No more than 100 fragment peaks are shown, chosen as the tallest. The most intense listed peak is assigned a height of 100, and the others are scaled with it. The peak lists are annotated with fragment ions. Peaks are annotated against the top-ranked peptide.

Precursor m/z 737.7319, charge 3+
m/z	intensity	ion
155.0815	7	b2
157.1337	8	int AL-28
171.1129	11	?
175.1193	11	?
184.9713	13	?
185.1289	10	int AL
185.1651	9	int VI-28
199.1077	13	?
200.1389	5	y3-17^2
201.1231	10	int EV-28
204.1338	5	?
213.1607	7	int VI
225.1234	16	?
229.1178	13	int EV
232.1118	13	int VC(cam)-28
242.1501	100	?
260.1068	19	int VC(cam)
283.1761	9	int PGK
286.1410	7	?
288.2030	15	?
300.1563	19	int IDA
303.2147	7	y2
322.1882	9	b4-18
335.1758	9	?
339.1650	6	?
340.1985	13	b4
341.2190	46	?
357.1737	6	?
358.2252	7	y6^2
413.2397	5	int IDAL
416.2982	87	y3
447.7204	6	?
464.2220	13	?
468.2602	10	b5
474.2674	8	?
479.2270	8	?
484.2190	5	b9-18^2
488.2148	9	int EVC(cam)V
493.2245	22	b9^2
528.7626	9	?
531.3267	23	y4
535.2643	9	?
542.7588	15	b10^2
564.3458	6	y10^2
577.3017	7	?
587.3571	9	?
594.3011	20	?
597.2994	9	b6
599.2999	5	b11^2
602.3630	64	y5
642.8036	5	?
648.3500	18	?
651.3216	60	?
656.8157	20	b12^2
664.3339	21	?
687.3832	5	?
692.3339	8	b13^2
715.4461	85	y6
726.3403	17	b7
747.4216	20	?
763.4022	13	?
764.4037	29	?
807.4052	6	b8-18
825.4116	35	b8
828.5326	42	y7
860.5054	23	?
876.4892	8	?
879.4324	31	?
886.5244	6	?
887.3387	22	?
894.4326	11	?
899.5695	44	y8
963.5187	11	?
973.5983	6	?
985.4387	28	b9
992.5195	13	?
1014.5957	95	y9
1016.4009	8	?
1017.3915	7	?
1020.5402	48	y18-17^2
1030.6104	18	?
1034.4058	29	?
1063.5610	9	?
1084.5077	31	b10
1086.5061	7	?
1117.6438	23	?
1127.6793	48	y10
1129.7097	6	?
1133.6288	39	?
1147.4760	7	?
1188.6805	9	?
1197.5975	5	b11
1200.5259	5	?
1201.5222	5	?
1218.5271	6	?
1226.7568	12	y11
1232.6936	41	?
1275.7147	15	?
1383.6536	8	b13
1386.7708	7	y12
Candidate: GPGKQEEVC(cam)VIDALLADIRK [99%]
Formula: C95H163N27O31S | Bonds covered: 16 of 19 | Protein's organism: Homo sapiens | Observed mass: 2210.174 Da
Another precursor seems to contribute: IQVLGSLVSLEMGK, charge 2, m/z 737.42; its peaks: y2 204.1338, b2 242.1501, y3 335.1758, b3 341.2190, y5 577.3017, y6 664.3339, y7 763.4022, y8 876.4892, y9 963.5187, y11 1133.6288, y12 1232.6936

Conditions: The origin of the sample is Homo sapiens. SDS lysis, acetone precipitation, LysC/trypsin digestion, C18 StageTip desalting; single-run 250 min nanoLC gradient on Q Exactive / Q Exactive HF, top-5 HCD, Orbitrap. Sample details: material: high-grade serous ovarian tumour tissue; clinical group: high-grade serous ovarian cancer. Digestion was done with trypsin. Peptide fragmentation: HCD.